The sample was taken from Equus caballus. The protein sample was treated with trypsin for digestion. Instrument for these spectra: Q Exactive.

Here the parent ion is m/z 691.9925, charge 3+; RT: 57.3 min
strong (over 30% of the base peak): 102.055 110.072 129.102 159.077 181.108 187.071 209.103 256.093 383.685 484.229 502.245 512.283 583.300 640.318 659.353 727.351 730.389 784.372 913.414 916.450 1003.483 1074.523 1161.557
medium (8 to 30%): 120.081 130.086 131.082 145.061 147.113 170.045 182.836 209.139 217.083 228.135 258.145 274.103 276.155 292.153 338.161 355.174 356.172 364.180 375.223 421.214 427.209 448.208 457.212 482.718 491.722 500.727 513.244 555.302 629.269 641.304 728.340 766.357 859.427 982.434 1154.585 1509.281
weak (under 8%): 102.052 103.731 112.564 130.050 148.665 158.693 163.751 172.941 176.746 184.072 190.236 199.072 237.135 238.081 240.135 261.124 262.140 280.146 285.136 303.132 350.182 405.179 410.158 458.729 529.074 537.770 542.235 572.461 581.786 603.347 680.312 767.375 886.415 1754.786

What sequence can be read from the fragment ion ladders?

A precursor at m/z 691.9925 with charge 3+ means a neutral mass of 2072.956 Da.

y ladder, starting at 19.018 for water plus a proton, read from the C-terminus:
y1 147.113: +128.095 = K
y2 276.155: +129.042 = E
y3 375.223: +99.068 = V
y4 512.283: +137.060 = H
y5 659.353: +147.070 = F
y6 730.389: +71.036 = A
y7 859.427: +129.038 = E
y8 916.450: +57.023 = G
y9 1003.483: +87.033 = S
y10 1074.523: +71.040 = A
y11 1161.557: +87.034 = S
Gap between the last y ion and the whole peptide (MH+): 912.41 = a stretch of undetermined residues

b series, read from the N-terminus, starting from a proton (1.007):
b2 209.103: +208.096 = maybe A + H; order not shown
b3 356.172: +147.069 = F
b4 427.209: +71.037 = A
b5 484.229: +57.020 = G
b6 583.300: +99.071 = V
b7 640.318: +57.018 = G
b8 727.351: +87.033 = S
b9 784.372: +57.021 = G
b10 913.414: +129.042 = E

What the steps support is {208.096}FAGVGSGESASGEAFHVEK; they leave the rest open.

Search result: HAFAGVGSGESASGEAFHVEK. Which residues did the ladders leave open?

208.096 = HA (calculated 208.096)
The peptide's calculated mass is 2072.955 Da.

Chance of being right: 0.99
Fragment annotation: 102.055 = Imm-E | 110.072 = Imm-H | 120.081 = Imm-F | 129.102 = y1-18 | 130.086 = y1-17 | 131.082 = int SA-28 | 145.061 = int GS | 147.113 = y1 | 159.077 = int SA | 181.108 = a2 | 187.071 = int GE | 199.072 = int ES-18 | 209.103 = b2 | 209.139 = int HV-28 | 217.083 = int ES | 228.135 = int AGV | 237.135 = int HV | 256.093 = int SGE-18 | 258.145 = y2-18 | 274.103 = int SGE | 276.155 = y2 | 285.136 = int FH | 292.153 = b6^2 | 303.132 = int SASG | 338.161 = b3-18 | 355.174 = b8-18^2 | 356.172 = b3 | 364.180 = b8^2 | 375.223 = y3 | 383.685 = b9-18^2 | 405.179 = int GEAF | 421.214 = y7-18^2 | 427.209 = b4 | 448.208 = b10-18^2 | 457.212 = b10^2 | 458.729 = y8^2 | 484.229 = b5 | 491.722 = b11-18^2 | 500.727 = b11^2 | 502.245 = y9^2 | 512.283 = y4 | 513.244 = int FHVE | 555.302 = a6 | 583.300 = b6 | 640.318 = b7 | 659.353 = y5 | 727.351 = b8 | 730.389 = y6 | 766.357 = b9-18 | 784.372 = b9 | 859.427 = y7 | 913.414 = b10 | 916.450 = y8 | 982.434 = b11-18 | 1003.483 = y9 | 1074.523 = y10 | 1161.557 = y11